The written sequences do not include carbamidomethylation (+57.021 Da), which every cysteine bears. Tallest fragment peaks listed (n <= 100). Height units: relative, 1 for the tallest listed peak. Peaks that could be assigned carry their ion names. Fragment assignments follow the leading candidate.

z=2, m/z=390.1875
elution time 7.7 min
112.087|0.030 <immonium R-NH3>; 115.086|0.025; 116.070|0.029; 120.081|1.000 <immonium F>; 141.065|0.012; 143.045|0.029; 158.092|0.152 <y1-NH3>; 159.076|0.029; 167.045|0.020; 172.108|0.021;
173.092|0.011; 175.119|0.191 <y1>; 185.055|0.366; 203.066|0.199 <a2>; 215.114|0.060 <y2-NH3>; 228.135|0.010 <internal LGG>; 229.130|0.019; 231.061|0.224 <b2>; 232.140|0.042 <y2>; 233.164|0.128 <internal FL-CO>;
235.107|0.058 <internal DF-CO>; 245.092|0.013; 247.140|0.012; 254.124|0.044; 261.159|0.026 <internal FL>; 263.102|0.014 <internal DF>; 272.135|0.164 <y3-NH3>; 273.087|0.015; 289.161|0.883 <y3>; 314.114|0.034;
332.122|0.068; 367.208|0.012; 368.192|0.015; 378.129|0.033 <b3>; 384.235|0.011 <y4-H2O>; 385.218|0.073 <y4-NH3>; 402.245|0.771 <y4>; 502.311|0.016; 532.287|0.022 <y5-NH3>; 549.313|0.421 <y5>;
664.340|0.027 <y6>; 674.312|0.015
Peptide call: DDFLGGR
Confidence: 99%
Modified residues: none
Molecular formula: C33H50N10O12
Calculated mass: 778.3610 Da
Precursor mass error: -0.7 ppm
Explained intensity: 85%
Bond coverage: 6 of 6

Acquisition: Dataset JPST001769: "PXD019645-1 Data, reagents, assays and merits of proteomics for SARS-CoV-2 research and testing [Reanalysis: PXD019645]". The protein sample was treated with trypsin for digestion. Measurements were performed with Orbitrap Fusion Lumos as the instrument.